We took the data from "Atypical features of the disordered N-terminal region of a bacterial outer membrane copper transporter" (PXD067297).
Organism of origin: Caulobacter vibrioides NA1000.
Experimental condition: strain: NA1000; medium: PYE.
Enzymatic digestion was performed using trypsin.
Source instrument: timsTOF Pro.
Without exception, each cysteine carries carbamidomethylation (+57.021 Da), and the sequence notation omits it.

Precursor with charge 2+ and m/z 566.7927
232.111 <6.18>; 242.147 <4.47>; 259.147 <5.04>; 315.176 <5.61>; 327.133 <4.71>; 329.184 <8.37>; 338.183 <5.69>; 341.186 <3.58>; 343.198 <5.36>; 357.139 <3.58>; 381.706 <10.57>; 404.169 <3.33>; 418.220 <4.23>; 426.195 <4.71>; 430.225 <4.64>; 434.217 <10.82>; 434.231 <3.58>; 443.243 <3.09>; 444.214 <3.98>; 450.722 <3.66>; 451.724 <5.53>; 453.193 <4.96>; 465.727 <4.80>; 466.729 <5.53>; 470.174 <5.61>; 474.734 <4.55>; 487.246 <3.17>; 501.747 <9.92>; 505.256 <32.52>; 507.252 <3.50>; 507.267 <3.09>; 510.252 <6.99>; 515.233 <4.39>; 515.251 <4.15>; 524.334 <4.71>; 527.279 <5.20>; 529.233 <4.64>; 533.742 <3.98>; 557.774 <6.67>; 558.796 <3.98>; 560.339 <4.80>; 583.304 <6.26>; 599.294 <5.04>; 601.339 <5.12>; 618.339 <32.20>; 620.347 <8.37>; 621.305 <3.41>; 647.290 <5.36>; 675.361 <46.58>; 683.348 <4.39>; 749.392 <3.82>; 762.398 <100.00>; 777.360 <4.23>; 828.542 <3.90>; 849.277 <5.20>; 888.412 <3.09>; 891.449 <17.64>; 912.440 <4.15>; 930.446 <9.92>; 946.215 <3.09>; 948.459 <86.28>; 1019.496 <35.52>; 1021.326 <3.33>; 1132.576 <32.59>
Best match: LAGESGLACVR
P(correct): 99%
Next best: none
Modifications: only the fixed ones; Chemical formula: C46H81N15O16S; Theoretical neutral mass: 1131.5706 Da; Intensity explained: 70%; Bond coverage: 8 of 10; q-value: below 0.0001; Protein's organism: Caulobacter vibrioides; Neutral mass: 1131.571 Da
Fragment matches:
- b3, 242.147
- internal SGLA, 329.184
- y6^2, 338.183
- y7^2, 381.706
- y3, 434.217
- y9-18^2, 465.727
- y9^2, 474.734
- y4-18, 487.246
- y10-17^2, 501.747
- y4, 505.256
- y10^2, 510.252
- b6, 515.251
- y5, 618.339
- y6, 675.361
- y7, 762.398
- y8, 891.449
- y9-18, 930.446
- y9, 948.459
- y10, 1019.496
- parent, 1132.576